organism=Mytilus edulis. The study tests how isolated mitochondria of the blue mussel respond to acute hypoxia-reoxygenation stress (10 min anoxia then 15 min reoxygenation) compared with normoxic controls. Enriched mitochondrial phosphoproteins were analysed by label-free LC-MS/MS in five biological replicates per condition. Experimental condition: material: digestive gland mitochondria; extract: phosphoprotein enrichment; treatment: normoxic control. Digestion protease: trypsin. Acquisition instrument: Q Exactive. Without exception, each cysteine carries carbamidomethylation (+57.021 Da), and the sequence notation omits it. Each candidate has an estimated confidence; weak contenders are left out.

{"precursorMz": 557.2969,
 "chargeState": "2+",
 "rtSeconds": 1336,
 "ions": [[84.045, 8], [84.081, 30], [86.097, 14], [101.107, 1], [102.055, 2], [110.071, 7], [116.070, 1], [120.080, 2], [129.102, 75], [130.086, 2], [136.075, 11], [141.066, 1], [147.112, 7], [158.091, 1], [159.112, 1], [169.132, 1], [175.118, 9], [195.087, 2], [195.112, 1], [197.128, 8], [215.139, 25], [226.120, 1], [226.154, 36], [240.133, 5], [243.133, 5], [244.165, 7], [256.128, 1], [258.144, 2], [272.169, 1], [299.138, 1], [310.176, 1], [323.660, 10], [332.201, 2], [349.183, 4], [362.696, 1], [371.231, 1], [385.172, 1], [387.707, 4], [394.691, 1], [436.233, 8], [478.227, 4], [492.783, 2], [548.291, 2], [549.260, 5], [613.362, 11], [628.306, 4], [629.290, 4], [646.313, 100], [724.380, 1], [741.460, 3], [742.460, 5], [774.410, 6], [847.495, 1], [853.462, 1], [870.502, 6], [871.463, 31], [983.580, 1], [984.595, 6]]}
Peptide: ELPKPAESSR
P(correct): 99%
Mass error: -3.0 ppm | Cleavages seen: 8 of 9 | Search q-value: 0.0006 | From protein: SAM domain-containing protein (MEDL_4681, A0A8S3PYR3) | Organism: Mytilus edulis
Interpreted peaks: 175.118: y1 | 349.183: y3 | 478.227: y4 | 549.260: y5 | 646.313: y6 | 323.660: y6++ | 774.410: y7 | 387.707: y7++ | 871.463: y8 | 436.233: y8++ | 492.783: y9++ | 243.133: b2 | 158.091: y1-NH3 | 628.306: y6-H2O | 629.290: y6-NH3 | 853.462: y8-H2O | 310.176: b6-NH3++ | 102.055: a1 | 215.139: a2 | 548.291: parent-H2O++ | 226.154: PK internal | 385.172: PAES internal | 84.045: imm(E-H2O) | 84.081: imm(K-NH3) | 86.097: imm(L/I) | 101.107: imm(K)